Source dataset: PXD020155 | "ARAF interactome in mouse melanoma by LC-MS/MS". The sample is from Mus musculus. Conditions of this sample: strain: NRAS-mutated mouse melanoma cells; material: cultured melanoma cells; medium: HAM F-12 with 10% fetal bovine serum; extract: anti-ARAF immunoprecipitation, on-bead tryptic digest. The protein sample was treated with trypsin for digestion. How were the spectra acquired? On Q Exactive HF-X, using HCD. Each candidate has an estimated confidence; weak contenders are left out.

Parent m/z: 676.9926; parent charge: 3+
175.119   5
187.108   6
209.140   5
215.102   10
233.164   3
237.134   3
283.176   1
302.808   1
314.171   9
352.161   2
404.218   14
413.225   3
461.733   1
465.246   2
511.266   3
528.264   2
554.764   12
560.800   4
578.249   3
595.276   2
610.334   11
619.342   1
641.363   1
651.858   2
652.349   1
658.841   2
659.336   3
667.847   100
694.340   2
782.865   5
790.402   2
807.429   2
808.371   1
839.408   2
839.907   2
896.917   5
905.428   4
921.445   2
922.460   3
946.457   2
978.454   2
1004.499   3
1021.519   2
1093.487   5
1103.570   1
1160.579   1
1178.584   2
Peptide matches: {"HVDIPMLDPYREEMAGR": "90%"}
Theoretical neutral mass: 2027.9557 Da
Precursor mass error: +0.1 ppm
Intensity explained: 18%
Cleavages seen: 6 of 16
Species: Mus musculus
Precursor neutral mass: 2027.956 Da
Order taken from the database: P5-D8, P9-G16
Fragment annotation: y1 (175.12) | a2 (209.14) | b2 (237.13) | b3 (352.16) | b4 (465.25) | y9^2 (554.76) | y13^2 (782.87) | y14^2 (839.41) | y14^2+i (839.91) | y15^2 (896.92) | b8 (921.45) | y16^2 (946.46)